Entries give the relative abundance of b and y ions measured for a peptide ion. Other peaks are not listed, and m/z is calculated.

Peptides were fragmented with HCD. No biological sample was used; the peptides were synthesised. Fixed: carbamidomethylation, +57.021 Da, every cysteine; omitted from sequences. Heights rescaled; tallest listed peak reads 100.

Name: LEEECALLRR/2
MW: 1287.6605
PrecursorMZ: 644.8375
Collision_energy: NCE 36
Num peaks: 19
175.1190 100 y1
243.1339 71 b2
314.7163 2 y5 2+
331.2201 4 y2
372.1765 24 b3
394.7316 55 y6 2+
444.3041 3 y3
459.2529 45 y7 2+
501.2191 4 b4
523.7742 71 y8 2+
557.3882 3 y4
588.2955 32 y9 2+
628.4253 8 y5
788.4559 10 y6
845.3710 3 b7
917.4985 9 y7
1046.5411 13 y8
1114.5562 24 b9
1175.5837 2 y9

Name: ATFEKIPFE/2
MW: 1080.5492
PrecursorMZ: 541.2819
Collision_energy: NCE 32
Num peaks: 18
148.0604 35 y1
173.0921 32 b2
295.1288 24 y2
320.1605 1 b3
381.7053 2 y6 2+
392.1816 100 y3
394.2211 3 b7 2+
449.2031 8 b4
455.2395 10 y7 2+
505.2657 15 y4
505.7633 1 y8 2+
577.2980 7 b5
633.3607 25 y5
690.3821 32 b6
762.4033 36 y6
787.4349 5 b7
909.4716 19 y7
934.5033 4 b8

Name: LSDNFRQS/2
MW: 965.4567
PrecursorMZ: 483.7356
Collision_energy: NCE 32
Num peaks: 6
201.1234 14 b2
390.2096 10 y3
537.2780 13 y4
651.3209 32 y5
766.3478 64 y6
853.3799 100 y7

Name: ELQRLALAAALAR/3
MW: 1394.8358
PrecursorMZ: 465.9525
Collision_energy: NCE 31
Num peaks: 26
175.1190 19 y1
215.6423 2 y4 2+
243.1339 3 b2
246.1561 15 y2
251.1608 3 y5 2+
286.6794 2 y6 2+
320.6925 5 b5 2+
356.2110 8 b6 2+
359.2401 40 y3
412.7531 4 b7 2+
430.2773 79 y4
448.2716 4 b8 2+
501.3144 100 y5
513.3326 10 y10 2+
527.2936 8 b4
572.3515 96 y6
577.3618 38 y11 2+
633.9039 6 y12 2+
640.3777 8 b5
685.4355 31 y7
711.4148 42 b6
756.4727 7 y8
824.4988 23 b7
895.5359 11 b8
966.5731 3 b9
1037.6102 2 b10

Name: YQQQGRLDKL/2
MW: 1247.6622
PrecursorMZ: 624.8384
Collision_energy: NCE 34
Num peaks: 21
132.1019 4 y1
260.1969 29 y2
292.1292 94 b2
375.2238 7 y3
415.2481 1 y7 2+
420.1878 15 b3
479.2774 8 y8 2+
488.3079 3 y4
495.2436 2 b8 2+
543.3067 12 y9 2+
548.2463 2 b4
559.2911 5 b9 2+
644.4090 4 y5
701.4304 42 y6
761.3689 8 b6
829.4890 47 y7
874.4530 4 b7
957.5476 100 y8
989.4799 27 b8
1085.6062 6 y9
1117.5748 3 b9

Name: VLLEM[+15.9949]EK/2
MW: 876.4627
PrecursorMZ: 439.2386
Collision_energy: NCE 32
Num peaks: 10
147.1128 6 y1
213.1598 32 b2
276.1554 10 y2
333.1624 2 y5 2+
389.7044 1 y6 2+
423.1908 29 y3
552.2334 31 y4
602.3218 23 b5
665.3174 100 y5
778.4015 30 y6

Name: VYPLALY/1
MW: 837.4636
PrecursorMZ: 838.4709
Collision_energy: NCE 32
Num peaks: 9
182.0812 17 y1
263.1390 58 b2
295.1652 11 y2
360.1918 49 b3
366.2024 13 y3
473.2758 19 b4
544.3130 50 b5
576.3392 100 y5
657.3970 12 b6

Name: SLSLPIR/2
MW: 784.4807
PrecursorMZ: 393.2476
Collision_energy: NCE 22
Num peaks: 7
175.1190 2 y1
201.1234 28 b2
288.1554 6 b3
349.7316 2 y6 2+
385.2558 24 y3
498.3398 10 y4
585.3719 100 y5